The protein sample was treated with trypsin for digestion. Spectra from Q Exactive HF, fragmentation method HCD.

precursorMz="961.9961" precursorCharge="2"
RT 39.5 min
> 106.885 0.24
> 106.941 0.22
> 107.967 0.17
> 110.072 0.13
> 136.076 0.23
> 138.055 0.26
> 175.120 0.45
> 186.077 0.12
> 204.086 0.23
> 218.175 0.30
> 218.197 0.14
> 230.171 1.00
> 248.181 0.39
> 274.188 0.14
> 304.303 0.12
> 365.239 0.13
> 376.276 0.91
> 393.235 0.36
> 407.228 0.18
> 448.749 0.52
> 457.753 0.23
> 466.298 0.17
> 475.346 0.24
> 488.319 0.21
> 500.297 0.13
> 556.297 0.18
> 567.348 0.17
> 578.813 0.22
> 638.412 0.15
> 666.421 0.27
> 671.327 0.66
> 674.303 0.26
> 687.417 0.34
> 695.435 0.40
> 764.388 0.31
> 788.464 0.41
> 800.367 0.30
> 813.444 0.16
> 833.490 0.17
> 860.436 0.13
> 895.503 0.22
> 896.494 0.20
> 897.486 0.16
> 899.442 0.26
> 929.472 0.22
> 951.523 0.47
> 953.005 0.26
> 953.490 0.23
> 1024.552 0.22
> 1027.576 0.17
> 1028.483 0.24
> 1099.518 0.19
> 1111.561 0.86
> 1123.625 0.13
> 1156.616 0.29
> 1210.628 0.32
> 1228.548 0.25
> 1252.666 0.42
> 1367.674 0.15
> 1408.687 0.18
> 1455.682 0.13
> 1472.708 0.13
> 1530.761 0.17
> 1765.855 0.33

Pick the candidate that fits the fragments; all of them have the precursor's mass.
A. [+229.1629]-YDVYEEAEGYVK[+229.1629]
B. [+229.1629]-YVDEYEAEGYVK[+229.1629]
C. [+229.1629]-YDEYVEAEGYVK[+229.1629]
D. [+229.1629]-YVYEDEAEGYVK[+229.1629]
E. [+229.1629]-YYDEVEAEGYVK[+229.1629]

Option E: [+229.1629]-YYDEVEAEGYVK[+229.1629]. Compare the matched b and y ions: 12 for A, 12 for B, 14 for C, 12 for D and 18 for E.

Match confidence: high, 99%
Assignments: 230.171 [cleaved tag], 376.276 [y1], 671.327 [b3], 1252.666 [y9], 695.435 [y4], 393.235 [b1], 800.367 [b4], 953.005 [precursor-H2O++], 899.442 [b5], 1228.548 [b8], 475.346 [y2], 1028.483 [b6], 953.490 [precursor-NH3++], 136.076 [imm Y], 1024.552 [y7], 895.503 [y6], 1099.518 [b7], 556.297 [b2], 1530.761 [y11], 638.412 [y3], 1367.674 [y10], 365.239 [a1], 1123.625 [y8]
Apparently also in the isolation window: [+229.1629]-VHTVM[+15.9949]TLEQQDM[+15.9949]VC[+57.0215]YTAQTLVR/3 at m/z 962.15, with 175.120 [y1], 274.188 [y2], 466.298 [b2], 488.319 [y4], 567.348 [b3], 687.417 [y6], 788.464 [y7], 951.523 [y8], 1111.561 [y9], 1210.628 [y10]